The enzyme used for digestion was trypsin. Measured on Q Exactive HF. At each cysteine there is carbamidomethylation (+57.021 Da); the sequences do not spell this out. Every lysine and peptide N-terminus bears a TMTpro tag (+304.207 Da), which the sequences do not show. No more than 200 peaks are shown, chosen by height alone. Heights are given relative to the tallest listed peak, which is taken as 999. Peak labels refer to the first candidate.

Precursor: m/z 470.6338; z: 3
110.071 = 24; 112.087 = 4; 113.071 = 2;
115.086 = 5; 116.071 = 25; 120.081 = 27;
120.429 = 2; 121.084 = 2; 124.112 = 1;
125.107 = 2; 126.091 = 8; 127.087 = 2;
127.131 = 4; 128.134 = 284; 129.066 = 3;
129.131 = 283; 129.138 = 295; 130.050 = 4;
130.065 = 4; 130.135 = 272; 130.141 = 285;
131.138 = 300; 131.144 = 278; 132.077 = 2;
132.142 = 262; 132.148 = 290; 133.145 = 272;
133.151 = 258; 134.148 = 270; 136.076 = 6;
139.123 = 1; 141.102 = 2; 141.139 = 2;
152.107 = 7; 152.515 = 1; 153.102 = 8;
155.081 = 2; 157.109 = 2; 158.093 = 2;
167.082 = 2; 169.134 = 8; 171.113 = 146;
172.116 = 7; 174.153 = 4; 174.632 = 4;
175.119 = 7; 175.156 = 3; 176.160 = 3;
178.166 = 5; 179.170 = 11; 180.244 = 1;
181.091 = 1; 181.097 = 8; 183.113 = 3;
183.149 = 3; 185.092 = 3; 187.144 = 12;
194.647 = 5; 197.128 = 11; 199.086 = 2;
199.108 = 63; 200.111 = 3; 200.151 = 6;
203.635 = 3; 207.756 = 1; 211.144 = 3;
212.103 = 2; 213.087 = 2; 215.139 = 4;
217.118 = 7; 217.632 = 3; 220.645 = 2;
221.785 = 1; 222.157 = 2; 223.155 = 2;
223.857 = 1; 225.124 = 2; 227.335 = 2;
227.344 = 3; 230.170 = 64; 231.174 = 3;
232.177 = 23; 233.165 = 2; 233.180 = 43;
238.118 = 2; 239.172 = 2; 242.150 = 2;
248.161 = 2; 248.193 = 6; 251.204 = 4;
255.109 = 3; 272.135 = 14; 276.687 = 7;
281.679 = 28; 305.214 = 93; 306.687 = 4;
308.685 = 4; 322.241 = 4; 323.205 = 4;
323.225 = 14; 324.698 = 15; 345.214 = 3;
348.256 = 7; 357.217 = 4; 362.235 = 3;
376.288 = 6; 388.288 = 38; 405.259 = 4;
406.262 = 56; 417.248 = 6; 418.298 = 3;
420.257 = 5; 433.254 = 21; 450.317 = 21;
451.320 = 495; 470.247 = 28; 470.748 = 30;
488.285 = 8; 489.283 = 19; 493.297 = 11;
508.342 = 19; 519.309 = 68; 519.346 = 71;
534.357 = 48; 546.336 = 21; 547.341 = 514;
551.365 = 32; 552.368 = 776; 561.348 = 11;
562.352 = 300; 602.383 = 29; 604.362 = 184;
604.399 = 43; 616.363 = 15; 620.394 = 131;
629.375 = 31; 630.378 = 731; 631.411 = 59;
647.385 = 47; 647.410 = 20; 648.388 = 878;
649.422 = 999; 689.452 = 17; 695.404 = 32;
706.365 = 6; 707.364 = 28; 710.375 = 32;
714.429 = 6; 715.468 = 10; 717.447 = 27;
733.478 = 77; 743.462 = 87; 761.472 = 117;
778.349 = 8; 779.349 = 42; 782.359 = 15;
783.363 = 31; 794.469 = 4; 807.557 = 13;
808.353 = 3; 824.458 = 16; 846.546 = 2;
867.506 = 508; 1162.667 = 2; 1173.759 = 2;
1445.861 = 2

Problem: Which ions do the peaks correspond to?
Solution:
mz,ion
451.320,y(1)
552.368,y(2)
276.687,y(2) 2+
649.422,y(3)
547.341,b(2)
648.388,b(3)
761.472,b(4)
534.357,y(2)-H2O
631.411,y(3)-H2O
630.378,b(3)-H2O
743.462,b(4)-H2O
406.262,a(1)
519.346,a(2)
620.394,a(3)
733.478,a(4)
171.113,int(PT-CO)
181.097,int(PT-H2O)
183.149,int(IP-CO)
187.144,int(LT-CO)
197.128,int(LT-H2O)
199.108,int(PT)
211.144,int(IP)
215.139,int(LT)
305.214,tag ion
127.131,reporter ion
128.134,reporter ion
129.131,reporter ion
129.138,reporter ion
130.135,reporter ion
130.141,reporter ion
131.138,reporter ion
131.144,reporter ion
132.142,reporter ion
132.148,reporter ion
133.145,reporter ion
133.151,reporter ion
134.148,reporter ion
172.116,int(PT-CO) iso1
200.111,int(PT) iso1

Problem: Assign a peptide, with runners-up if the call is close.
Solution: ELTIPTK (prob. 0.98)